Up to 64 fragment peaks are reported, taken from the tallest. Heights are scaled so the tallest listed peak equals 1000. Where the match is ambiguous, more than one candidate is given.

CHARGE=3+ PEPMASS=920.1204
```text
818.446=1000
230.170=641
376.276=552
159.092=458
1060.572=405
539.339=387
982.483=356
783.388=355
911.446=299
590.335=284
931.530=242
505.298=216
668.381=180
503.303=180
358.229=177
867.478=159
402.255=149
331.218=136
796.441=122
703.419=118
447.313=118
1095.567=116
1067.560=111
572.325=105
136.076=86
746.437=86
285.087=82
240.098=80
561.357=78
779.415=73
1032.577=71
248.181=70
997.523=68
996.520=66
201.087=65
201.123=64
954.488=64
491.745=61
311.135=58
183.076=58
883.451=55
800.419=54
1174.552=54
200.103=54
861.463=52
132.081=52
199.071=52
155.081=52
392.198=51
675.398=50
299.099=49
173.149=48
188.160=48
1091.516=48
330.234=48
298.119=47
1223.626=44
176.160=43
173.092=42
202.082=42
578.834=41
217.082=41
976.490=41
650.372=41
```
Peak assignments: b6 at 818.446, whole tag at 230.170, y1 at 376.276, immonium W at 159.092, b8 at 1060.572, y2 at 539.339, b4 at 590.335, b7 at 931.530, y3 at 668.381, b3 at 503.303, y5 at 867.478, b2 at 402.255, b1 at 331.218, y4 at 796.441, b5 at 703.419, y7 at 1067.560, b4-H2O at 572.325, immonium Y at 136.076, y4-NH3 at 779.415, a8 at 1032.577, y6 iso1 at 997.523, y6 at 996.520, internal EA at 201.087, internal SL at 201.123, internal EA-H2O at 183.076, internal AQ at 200.103, internal SE-H2O at 199.071, internal AT-H2O at 155.081, internal AT at 173.092, internal NS at 202.082, internal SE at 217.082, y3-H2O at 650.372
Assignment: [+229.1629]-TATSLDLEWDNSEAEAQEYK[+229.1629]
ID confidence: very strong
PTMs: a TMT 6/10/11-plex tag on the N-terminus and a TMT 6/10/11-plex tag on K20
Chemical formula: C114[13C]8H186N26[15N]2O44
Theoretical neutral mass: 2757.3387 Da
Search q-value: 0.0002
Source protein: Tenascin-R (Tnr, Q05546)
Position in protein: 605-624
Probably mixed in: [+229.1629]-QFYDQALQQAVM[+15.9949]DDDANNAK[+229.1629], charge 3, m/z 920.45; its peaks: y2 at 447.313, b2 at 505.298, y3 at 561.357, y4 at 675.398, y5 at 746.437, b4 at 783.388, y6 at 861.463, b5 at 911.446, y7 at 976.490, b6 at 982.483, y8 at 1091.516, b7 at 1095.567, b8 at 1223.626

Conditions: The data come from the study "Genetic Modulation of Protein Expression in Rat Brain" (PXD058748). Source species: Rattus norvegicus. Recorded for this sample: material: whole brain. The sample was digested using trypsin. Run on Orbitrap Fusion, fragmented with HCD.